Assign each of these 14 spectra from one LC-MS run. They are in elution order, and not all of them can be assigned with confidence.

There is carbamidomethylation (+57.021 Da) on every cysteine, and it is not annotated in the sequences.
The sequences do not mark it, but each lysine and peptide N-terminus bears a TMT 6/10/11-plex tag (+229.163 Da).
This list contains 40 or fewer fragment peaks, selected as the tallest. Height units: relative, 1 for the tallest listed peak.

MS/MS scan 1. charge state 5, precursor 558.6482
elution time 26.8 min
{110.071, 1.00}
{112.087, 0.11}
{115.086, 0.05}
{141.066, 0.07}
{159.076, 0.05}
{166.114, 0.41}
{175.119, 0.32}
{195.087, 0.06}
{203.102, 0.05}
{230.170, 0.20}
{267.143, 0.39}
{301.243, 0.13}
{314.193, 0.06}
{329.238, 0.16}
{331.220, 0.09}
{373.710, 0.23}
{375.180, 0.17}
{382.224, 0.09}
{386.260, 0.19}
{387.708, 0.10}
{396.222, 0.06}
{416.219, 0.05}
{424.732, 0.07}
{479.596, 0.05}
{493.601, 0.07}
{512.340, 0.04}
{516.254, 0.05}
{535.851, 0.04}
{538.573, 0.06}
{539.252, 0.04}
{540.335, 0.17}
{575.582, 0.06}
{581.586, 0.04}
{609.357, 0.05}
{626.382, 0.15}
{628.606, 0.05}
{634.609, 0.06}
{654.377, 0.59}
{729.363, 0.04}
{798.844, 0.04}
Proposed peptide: VGPGNHGTEGSGGERHS[+79.9663]DTDSDRR
Probability: 35%
Alternatives: VGPGNHGTEGS[+79.9663]GGERHSDTDSDRR, 30%; VGPGNHGT[+79.9663]EGSGGERHSDTDSDRR, 25%
What each peak is (top candidate):
175.119 y1
331.220 y2
166.114 y2²⁺
267.143 y4²⁺
375.180 y6²⁺
329.238 b1
386.260 b2
540.335 b4
654.377 b5
396.222 b6²⁺
424.732 b7²⁺
314.193 y2-NH3
516.254 y4-NH3
387.708 b6-NH3²⁺
416.219 b7-NH3²⁺
301.243 a1
512.340 a4
626.382 a5
141.066 int GT-H2O
159.076 int GT
195.087 int HG
110.071 imm(H)
112.087 imm(R-NH3)
230.170 intact tag

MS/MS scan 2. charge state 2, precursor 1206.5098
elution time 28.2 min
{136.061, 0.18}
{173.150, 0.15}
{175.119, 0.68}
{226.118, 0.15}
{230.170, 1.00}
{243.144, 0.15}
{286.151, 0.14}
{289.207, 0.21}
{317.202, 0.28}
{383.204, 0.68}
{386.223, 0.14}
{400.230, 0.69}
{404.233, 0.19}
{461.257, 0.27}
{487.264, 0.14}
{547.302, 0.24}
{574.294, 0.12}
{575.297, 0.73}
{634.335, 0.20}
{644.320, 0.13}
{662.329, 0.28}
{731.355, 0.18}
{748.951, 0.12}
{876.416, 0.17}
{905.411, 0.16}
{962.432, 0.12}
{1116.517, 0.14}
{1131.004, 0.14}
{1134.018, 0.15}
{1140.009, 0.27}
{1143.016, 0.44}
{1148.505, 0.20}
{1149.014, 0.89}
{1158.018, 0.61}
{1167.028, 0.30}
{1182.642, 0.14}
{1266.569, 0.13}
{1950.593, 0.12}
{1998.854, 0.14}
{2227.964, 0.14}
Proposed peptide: SSGNSS[+79.9663]SSGSGSGSTSAGSSSPGAR
Probability: 25%
Alternatives: SSGNSSS[+79.9663]SGSGSGSTSAGSSSPGAR, 15%; SSGNSSSSGS[+79.9663]GSGSTSAGSSSPGAR, 15%; SSGNSSSS[+79.9663]GSGSGSTSAGSSSPGAR, 15%
What each peak is (top candidate):
175.119 y1
400.230 y4
487.264 y5
574.294 y6
876.416 y10
317.202 b1
404.233 b2
461.257 b3
575.297 b4
662.329 b5
286.151 y3-NH3
383.204 y4-NH3
386.223 b2-H2O
644.320 b5-H2O
731.355 b6-H3PO4
905.411 b8-H3PO4
962.432 b9-H3PO4
289.207 a1
547.302 a4
634.335 a5
226.118 int PGA
230.170 intact tag

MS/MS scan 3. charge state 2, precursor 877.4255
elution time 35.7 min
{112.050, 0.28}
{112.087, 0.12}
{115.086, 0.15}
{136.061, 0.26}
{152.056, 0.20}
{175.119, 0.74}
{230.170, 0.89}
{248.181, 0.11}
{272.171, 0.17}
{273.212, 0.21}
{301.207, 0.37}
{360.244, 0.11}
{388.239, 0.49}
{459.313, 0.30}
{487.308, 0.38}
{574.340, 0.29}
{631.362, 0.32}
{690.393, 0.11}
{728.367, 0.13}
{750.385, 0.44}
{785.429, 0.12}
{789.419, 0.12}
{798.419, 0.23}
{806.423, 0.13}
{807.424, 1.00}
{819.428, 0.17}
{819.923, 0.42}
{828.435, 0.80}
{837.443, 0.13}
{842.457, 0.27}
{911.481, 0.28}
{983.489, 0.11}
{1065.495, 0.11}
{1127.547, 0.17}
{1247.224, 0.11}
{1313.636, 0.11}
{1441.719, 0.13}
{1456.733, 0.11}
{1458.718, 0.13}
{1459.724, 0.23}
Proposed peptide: ASVSGPNS[+79.9663]PSETRR
Probability: 95%
Error: +0.3 ppm
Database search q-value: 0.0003
Order taken from the database: P6-N7, S8-R13
What each peak is:
175.119 y1
301.207 b1
388.239 b2
487.308 b3
574.340 b4
631.362 b5
842.457 b7
728.367 y6-NH3
911.481 b8-H3PO4
273.212 a1
360.244 a2
459.313 a3
828.435 precursor-H3PO4²⁺
112.087 imm(R-NH3)
230.170 intact tag

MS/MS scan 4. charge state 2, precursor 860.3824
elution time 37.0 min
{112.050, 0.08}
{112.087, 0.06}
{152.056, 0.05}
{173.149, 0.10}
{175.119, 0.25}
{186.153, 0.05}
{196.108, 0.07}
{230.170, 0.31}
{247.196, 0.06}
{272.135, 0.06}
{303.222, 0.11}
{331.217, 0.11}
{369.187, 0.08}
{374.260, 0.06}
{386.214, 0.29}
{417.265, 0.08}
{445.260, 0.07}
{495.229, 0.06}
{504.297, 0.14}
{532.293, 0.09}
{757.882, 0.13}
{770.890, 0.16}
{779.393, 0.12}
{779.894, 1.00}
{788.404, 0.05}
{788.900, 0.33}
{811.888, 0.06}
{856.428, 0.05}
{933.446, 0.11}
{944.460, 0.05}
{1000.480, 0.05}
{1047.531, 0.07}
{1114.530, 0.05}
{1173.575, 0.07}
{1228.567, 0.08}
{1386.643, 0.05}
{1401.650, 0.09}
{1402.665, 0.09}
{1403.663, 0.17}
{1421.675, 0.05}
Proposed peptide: TNSM[+15.9949]SSSGLGS[+79.9663]PNR
Probability: 60%
Alternatives: TNSM[+15.9949]SSS[+79.9663]GLGSPNR, 15%; TNSM[+15.9949]SS[+79.9663]SGLGSPNR, 15%
What each peak is (top candidate):
175.119 y1
386.214 y3
331.217 b1
445.260 b2
532.293 b3
272.135 y2-NH3
369.187 y3-NH3
856.428 y9-H3PO4
933.446 b8-CH4SO
303.222 a1
417.265 a2
504.297 a3
112.087 imm(R-NH3)
230.170 intact tag

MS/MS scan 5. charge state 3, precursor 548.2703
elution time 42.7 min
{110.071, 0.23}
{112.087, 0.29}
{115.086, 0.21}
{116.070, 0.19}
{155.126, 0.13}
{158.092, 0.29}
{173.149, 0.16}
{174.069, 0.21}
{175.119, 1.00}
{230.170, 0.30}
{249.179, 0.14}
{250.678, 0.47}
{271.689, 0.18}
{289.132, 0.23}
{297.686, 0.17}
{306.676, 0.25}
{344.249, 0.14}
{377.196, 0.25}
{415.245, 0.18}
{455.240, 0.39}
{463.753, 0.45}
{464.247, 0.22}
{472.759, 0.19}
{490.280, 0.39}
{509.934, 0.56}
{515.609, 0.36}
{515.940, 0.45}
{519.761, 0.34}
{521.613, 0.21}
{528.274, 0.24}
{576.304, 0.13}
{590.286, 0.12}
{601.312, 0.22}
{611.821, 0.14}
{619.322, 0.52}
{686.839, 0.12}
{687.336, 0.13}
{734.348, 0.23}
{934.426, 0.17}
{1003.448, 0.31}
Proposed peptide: RRS[+79.9663]AEDELAMR
Probability: 99%
Error: +1.8 ppm
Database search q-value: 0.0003
Order taken from the database: R1-R2, A4-E5, A9-M10
What each peak is:
175.119 y1
377.196 y3
490.280 y4
619.322 y5
734.348 y6
934.426 y8
271.689 b2²⁺
158.092 y1-NH3
289.132 y2-NH3
601.312 y5-H2O
1003.448 y9-H3PO4
463.753 b6-H3PO4²⁺
528.274 b7-H3PO4²⁺
515.609 precursor-H3PO4³⁺
112.087 imm(R-NH3)
230.170 intact tag
515.940 precursor-H3PO4³⁺ M+1

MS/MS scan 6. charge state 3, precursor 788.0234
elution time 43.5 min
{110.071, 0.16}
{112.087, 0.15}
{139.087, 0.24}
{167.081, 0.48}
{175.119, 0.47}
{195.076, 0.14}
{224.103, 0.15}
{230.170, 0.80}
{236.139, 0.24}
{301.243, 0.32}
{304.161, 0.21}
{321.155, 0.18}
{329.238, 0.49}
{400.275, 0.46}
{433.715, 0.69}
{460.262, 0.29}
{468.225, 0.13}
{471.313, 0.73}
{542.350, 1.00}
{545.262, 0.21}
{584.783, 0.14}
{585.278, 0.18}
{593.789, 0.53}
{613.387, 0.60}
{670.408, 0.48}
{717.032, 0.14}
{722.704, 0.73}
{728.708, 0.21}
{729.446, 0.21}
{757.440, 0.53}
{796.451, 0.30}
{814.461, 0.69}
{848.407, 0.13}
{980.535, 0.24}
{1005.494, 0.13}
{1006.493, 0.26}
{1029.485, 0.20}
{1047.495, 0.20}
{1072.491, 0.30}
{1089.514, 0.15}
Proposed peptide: VAAAAGSGPS[+79.9663]PPGS[+79.9663]PGHDRER
Probability: 99%
Error: +0.7 ppm
Order taken from the database: P9-S14, P15-D18
What each peak is:
175.119 y1
304.161 y2
460.262 y3
433.715 y7²⁺
329.238 b1
400.275 b2
471.313 b3
542.350 b4
613.387 b5
670.408 b6
757.440 b7
814.461 b8
848.407 y7-H2O
468.225 y8-H3PO4²⁺
1089.514 y10-H3PO4
545.262 y10-H3PO4²⁺
593.789 y11-H3PO4²⁺
796.451 b8-H2O
980.535 b10-H3PO4
301.243 a1
729.446 a7
110.071 imm(H)
112.087 imm(R-NH3)
230.170 intact tag

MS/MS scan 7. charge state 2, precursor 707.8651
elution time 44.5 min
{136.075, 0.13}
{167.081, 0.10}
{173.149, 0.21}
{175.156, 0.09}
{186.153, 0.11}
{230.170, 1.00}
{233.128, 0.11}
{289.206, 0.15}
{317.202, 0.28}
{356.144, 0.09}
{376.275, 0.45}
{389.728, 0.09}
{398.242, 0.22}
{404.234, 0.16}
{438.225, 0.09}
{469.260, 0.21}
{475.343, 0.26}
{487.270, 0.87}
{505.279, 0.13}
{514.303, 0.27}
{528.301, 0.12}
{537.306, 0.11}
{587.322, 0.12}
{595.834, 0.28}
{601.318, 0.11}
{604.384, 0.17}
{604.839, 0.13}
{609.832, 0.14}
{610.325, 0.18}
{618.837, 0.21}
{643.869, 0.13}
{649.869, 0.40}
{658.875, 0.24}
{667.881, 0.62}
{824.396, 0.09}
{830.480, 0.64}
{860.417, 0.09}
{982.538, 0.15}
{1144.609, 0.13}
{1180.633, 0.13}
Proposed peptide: SST[+79.9663]PEEVK
Probability: 98%
Error: -0.1 ppm
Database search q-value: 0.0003
Order taken from the database: P4-E5
What each peak is:
376.275 y1
475.343 y2
604.384 y3
830.480 y5
317.202 b1
404.234 b2
487.270 b3-H3PO4
289.206 a1
658.875 precursor-H3PO4²⁺
356.144 int PEE
230.170 intact tag

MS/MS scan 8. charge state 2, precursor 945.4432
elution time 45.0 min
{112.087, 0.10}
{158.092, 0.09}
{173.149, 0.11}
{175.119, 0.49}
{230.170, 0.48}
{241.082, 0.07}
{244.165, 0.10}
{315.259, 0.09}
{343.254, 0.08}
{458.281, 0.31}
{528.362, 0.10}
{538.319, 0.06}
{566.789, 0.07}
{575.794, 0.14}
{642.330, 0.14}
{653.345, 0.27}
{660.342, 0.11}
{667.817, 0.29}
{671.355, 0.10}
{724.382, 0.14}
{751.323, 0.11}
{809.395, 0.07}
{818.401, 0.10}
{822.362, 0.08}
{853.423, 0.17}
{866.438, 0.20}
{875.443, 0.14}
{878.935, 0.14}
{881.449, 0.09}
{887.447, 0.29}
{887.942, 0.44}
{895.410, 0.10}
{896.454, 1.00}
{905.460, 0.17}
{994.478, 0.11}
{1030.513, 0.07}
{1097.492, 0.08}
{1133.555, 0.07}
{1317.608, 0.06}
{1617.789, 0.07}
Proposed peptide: LDS[+79.9663]DRVSSASSTAER
Probability: 90%
Error: -0.6 ppm
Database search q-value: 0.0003
Order taken from the database: S3-D4, S7-E14
What each peak is:
175.119 y1
895.410 y9
994.478 y10
575.794 y11²⁺
343.254 b1
458.281 b2
158.092 y1-NH3
1133.555 y11-NH3
566.789 y11-H2O²⁺
667.817 y13-H3PO4²⁺
642.330 b4-H3PO4
1617.789 b14-H3PO4
809.395 b14-H3PO4²⁺
315.259 a1
896.454 precursor-H3PO4²⁺
112.087 imm(R-NH3)
230.170 intact tag

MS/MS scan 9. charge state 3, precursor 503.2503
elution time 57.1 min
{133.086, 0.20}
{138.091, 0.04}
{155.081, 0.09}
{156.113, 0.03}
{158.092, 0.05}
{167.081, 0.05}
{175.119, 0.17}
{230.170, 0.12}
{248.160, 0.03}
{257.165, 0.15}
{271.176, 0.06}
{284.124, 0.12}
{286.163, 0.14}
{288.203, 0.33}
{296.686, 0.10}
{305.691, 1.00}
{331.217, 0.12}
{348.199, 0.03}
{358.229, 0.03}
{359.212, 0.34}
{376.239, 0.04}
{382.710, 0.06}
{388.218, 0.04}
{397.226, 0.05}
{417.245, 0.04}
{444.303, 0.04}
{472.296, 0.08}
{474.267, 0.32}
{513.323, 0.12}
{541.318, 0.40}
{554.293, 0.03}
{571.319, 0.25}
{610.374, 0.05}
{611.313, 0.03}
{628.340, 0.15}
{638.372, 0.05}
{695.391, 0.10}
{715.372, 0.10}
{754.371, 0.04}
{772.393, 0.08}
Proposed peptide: EIS[+79.9663]PGSGPGEIR
Probability: 99%
Error: +0.6 ppm
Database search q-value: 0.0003
Order taken from the database: S3-P4
What each peak is:
175.119 y1
288.203 y2
417.245 y3
474.267 y4
571.319 y5
286.163 y5²⁺
628.340 y6
715.372 y7
772.393 y8
359.212 b1
472.296 b2
158.092 y1-NH3
271.176 y2-NH3
554.293 y5-NH3
611.313 y6-NH3
541.318 b3-H3PO4
638.372 b4-H3PO4
695.391 b5-H3PO4
331.217 a1
444.303 a2
754.371 precursor²⁺
155.081 int PG
284.124 int PGE
230.170 intact tag

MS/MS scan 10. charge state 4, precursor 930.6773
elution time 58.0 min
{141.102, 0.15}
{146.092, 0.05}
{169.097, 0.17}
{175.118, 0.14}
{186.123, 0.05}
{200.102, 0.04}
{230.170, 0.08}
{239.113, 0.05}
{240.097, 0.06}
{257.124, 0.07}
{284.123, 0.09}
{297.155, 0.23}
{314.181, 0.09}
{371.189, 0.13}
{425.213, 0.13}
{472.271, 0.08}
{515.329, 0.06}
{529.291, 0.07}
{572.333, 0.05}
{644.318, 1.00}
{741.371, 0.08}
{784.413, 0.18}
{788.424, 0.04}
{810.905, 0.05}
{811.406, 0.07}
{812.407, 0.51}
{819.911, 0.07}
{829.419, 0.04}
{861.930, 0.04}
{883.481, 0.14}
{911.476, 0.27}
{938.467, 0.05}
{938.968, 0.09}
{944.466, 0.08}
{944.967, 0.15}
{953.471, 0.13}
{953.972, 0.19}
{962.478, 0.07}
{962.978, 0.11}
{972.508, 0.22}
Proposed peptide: GGQGDPAVPAQQPADPST[+79.9663]PERQSS[+79.9663]PSGSEQLVR
Probability: 55%
Alternatives: GGQGDPAVPAQQPADPS[+79.9663]TPERQSS[+79.9663]PSGSEQLVR, 15%; GGQGDPAVPAQQPADPST[+79.9663]PERQS[+79.9663]SPSGSEQLVR, 10%
What each peak is (top candidate):
175.118 y1
515.329 y4
788.424 y7
972.508 y9
472.271 b3
529.291 b4
644.318 b5
741.371 b6
812.407 b7
911.476 b8
819.911 y15-H3PO4²⁺
784.413 a7
883.481 a8
141.102 int PA-CO
169.097 int PA
200.102 int AQ
257.124 int QQ
284.123 int DPA
297.155 int PAQ
371.189 int EQL
425.213 int PAQQ
230.170 intact tag

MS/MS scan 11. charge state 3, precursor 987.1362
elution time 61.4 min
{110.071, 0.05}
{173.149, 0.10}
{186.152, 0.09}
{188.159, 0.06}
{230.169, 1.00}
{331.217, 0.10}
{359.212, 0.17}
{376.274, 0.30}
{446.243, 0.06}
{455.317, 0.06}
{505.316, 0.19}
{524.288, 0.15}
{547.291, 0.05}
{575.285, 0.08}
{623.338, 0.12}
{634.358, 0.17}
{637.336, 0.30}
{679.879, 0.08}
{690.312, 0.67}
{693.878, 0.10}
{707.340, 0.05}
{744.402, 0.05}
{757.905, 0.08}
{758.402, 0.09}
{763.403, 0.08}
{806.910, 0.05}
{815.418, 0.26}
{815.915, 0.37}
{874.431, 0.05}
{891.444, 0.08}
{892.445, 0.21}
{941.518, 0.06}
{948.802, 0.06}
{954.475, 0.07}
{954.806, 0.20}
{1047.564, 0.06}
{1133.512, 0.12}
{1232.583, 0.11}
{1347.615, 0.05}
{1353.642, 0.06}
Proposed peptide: TEDDADREAQLLEM[+15.9949]RLTLT[+79.9663]EER
Probability: 25%
Alternatives: TEDDADREAQLLEM[+15.9949]RLT[+79.9663]LTEER, 20%
What each peak is (top candidate):
331.217 b1
575.285 b3
690.312 b4
1232.583 b9
891.444 y14-NH3²⁺
547.291 a3
954.475 precursor-H3PO4³⁺
230.169 intact tag
954.806 precursor-H3PO4³⁺ M+1

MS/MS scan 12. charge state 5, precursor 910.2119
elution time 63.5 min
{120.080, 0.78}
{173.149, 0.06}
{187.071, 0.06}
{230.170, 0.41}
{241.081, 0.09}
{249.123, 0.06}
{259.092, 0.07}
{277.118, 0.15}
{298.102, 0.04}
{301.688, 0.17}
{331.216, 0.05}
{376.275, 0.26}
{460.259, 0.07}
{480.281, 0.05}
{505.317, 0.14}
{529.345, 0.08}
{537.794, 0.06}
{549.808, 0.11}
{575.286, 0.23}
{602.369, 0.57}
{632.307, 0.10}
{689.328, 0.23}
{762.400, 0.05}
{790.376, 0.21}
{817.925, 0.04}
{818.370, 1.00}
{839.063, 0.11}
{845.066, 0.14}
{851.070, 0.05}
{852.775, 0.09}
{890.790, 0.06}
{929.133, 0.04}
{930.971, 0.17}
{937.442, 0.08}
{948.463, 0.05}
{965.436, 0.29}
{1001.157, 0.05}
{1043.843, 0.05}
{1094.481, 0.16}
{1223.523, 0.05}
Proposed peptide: TEDGGEFEEGAS[+79.9663]ENNAKESS[+79.9663]PEKEAEEGCPEK
Probability: 50%
Alternatives: TEDGGEFEEGASENNAKES[+79.9663]S[+79.9663]PEKEAEEGCPEK, 40%; TEDGGEFEEGAS[+79.9663]ENNAKES[+79.9663]SPEKEAEEGCPEK, 10%
What each peak is (top candidate):
376.275 y1
505.317 y2
602.369 y3
301.688 y3²⁺
762.400 y4
948.463 y6
817.925 y10²⁺
930.971 y12²⁺
331.216 b1
460.259 b2
575.286 b3
632.307 b4
689.328 b5
818.370 b6
965.436 b7
1094.481 b8
1223.523 b9
790.376 a6
937.442 a7
187.071 int GE
241.081 int EE-H2O
249.123 int EF-CO
259.092 int EE
277.118 int EF
120.080 imm(F)
230.170 intact tag

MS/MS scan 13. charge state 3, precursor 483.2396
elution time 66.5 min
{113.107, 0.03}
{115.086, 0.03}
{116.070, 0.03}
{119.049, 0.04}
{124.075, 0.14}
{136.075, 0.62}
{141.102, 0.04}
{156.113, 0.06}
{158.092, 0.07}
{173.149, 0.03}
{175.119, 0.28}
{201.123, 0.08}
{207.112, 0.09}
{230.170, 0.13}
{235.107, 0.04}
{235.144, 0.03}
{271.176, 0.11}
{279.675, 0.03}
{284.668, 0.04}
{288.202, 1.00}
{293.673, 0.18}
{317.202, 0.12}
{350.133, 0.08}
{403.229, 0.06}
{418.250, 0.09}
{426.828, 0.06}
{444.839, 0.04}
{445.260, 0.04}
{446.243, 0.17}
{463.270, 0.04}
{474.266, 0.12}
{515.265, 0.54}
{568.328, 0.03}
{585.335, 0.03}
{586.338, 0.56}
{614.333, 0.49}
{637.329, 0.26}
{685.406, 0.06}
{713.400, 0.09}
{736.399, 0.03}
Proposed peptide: SES[+79.9663]VVYADIR
Probability: 99%
Error: +0.8 ppm
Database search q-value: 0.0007
Order taken from the database: S3-V4
What each peak is:
175.119 y1
288.202 y2
403.229 y3
474.266 y4
637.329 y5
736.399 y6
317.202 b1
446.243 b2
158.092 y1-NH3
271.176 y2-NH3
515.265 b3-H3PO4
614.333 b4-H3PO4
713.400 b5-H3PO4
418.250 a2
207.112 int YA-CO
235.107 int YA
350.133 int YAD
136.075 imm(Y)
230.170 intact tag

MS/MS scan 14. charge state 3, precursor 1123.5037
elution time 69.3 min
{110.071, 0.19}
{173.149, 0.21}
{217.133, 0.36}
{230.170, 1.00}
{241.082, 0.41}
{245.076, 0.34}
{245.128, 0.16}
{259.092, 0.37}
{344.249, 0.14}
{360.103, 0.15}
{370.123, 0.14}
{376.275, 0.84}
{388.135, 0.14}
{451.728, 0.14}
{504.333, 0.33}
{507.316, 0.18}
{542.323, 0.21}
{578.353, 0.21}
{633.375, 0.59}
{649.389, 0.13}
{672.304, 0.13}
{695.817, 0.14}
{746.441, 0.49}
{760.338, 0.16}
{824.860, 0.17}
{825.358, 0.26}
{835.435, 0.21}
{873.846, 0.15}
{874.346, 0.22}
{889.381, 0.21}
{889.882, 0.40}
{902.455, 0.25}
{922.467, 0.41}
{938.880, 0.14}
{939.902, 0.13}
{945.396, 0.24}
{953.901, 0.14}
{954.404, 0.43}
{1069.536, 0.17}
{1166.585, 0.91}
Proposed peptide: RSS[+79.9663]TSGDTEEEEEEEVVPFSSDEQK
Probability: 30%
Alternatives: RS[+79.9663]STSGDTEEEEEEEVVPFSSDEQK, 25%; RSSTS[+79.9663]GDTEEEEEEEVVPFSSDEQK, 25%; RSST[+79.9663]SGDTEEEEEEEVVPFSSDEQK, 15%
What each peak is (top candidate):
376.275 y1
504.333 y2
633.375 y3
835.435 y5
922.467 y6
1069.536 y7
1166.585 y8
873.846 b13²⁺
542.323 b3-H3PO4
902.455 b7-H3PO4
451.728 b7-H3PO4²⁺
695.817 b11-H3PO4²⁺
760.338 b12-H3PO4²⁺
824.860 b13-H3PO4²⁺
889.381 b14-H3PO4²⁺
953.901 b15-H3PO4²⁺
217.133 int PF-CO
241.082 int EE-H2O
245.076 int DE
245.128 int PF
259.092 int EE
370.123 int EEE-H2O
388.135 int EEE
230.170 intact tag
825.358 b13-H3PO4²⁺ M+1
874.346 b13²⁺ M+1
889.882 b14-H3PO4²⁺ M+1

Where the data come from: Material from Homo sapiens was analysed. Sample details: strain: HuCCT1; material: biliary tract cancer cells; extract: IMAC phosphopeptide enrichment. Cleaved with trypsin. The spectra were recorded on Q Exactive.